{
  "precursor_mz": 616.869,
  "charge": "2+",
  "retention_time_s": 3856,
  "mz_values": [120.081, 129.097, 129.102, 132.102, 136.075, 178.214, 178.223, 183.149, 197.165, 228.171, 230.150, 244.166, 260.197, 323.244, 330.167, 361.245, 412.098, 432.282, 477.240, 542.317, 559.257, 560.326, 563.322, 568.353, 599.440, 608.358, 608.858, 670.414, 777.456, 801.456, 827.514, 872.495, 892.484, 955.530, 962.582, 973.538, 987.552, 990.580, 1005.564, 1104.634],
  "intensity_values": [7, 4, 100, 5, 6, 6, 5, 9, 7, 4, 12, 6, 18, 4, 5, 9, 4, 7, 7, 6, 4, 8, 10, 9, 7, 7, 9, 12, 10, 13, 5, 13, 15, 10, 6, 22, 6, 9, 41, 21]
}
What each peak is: 132.102 y1 +L, 260.197 y2 +K, 361.245 y3 +T, 432.282 y4 +A, 563.322 y5 +M, 777.456 y7 +TI, 892.484 y8 +D, 1005.564 y9 +L, 1104.634 y10 +V, 228.171 b2 +KV, 670.414 b6, 801.456 b7 +M, 872.495 b8 +A, 973.538 b9 +T, 987.552 y9-H2O, 323.244 b3-H2O, 955.530 b9-H2O, 542.317 b10-H2O(2+), 608.358 p-NH3(2+), 230.150 internal TK, 330.167 internal LDT, 608.858 p-NH3(2+) isotope
Ranking:
- KVLDTIMATKL - 0.99
Chemical formula: C55H101N13O16S
Intensity explained: 55%
Bonds covered: 9 of 10
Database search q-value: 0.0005
Precursor neutral mass: 1231.723 Da

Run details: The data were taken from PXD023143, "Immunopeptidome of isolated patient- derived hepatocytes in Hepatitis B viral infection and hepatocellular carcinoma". The sample analysed here came from Homo sapiens. The sample: extract: HLA-I bound peptides (immunoprecipitation). No protease step here; the peptides were measured undigested. Tandem mass spectra were obtained on Orbitrap Fusion Lumos by means of HCD fragmentation.